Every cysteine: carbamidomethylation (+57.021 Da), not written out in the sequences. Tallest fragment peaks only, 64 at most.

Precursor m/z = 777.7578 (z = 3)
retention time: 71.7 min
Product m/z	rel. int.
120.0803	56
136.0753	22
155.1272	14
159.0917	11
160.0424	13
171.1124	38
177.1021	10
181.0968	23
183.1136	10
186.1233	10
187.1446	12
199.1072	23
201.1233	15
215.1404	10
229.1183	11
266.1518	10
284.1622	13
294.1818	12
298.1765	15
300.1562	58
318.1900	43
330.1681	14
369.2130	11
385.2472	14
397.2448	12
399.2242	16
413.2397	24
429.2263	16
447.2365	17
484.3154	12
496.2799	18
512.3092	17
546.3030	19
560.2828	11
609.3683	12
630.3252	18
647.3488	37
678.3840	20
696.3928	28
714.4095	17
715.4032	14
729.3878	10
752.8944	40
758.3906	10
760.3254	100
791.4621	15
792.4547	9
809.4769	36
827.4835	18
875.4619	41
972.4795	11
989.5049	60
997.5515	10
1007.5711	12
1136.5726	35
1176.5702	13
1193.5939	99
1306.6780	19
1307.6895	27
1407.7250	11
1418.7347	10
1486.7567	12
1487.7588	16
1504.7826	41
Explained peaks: y1 +K[+8.0142] at 155.1272 | y2 +Y at 318.1900 | y3 +E at 447.2365 | y4 +V at 546.3030 | y5 +T at 647.3488 | y7 +VE at 875.4619 | y8 +N at 989.5049 | y9 +F at 1136.5726 | y10 +G at 1193.5939 | y11 +I at 1306.6780 | y12 +T at 1407.7250 | y13 +P at 1504.7826 | y13(2+) at 752.8944 | b2 +LG at 171.1124 | b3 +E at 300.1562 | b4 +I at 413.2397 | b5 +V at 512.3092 | b7 +TT at 714.4095 | b8 +I at 827.4835 | y3-H2O at 429.2263 | y5-NH3 at 630.3252 | y8-NH3 at 972.4795 | y9-NH3(2+) at 560.2828 | y10-NH3 at 1176.5702 | y13-H2O at 1486.7567 | y13-NH3 at 1487.7588 | b7-H2O at 696.3928 | b8-H2O at 809.4769 | b10-H2O at 1007.5711 | a4 at 385.2472 | a5 at 484.3154 | PT-H2O internal at 181.0968 | VT-H2O internal at 183.1136 | TI-CO internal at 187.1446 | PT internal at 199.1072 | VT internal at 201.1233 | TI internal at 215.1404 | VE internal at 229.1183 | VET internal at 330.1681 | PTIG internal at 369.2130 | GEIV internal at 399.2242 | imm. F at 120.0803 | imm. Y at 136.0753 | y11 M+1 at 1307.6895
Proposed sequence: LGEIVTTIPTIGFNVETVEYK[+8.0142]
Assignment confidence: 99%
PTMs: a heavy SILAC label on K21
Calculated monoisotopic mass: 2330.2501 Da
Cleavages seen: 17 of 20
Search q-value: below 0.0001
Measured neutral mass: 2330.252 Da
Residues the ladder does not order: L1-G2, V15-E16

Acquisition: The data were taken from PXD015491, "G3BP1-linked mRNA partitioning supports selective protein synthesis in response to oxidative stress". The material is from Homo sapiens. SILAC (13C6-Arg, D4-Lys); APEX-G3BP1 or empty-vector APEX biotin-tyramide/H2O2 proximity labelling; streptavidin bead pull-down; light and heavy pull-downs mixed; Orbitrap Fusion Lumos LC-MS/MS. Recorded for this sample: strain: PC-3; material: cells; extract: streptavidin pull-down of APEX-biotinylated proteins; silac mix: light empty-vector APEX control and heavy APEX-G3BP1. The enzyme used for digestion was trypsin. Precursors were fragmented using HCD; instrument: Orbitrap Fusion Lumos.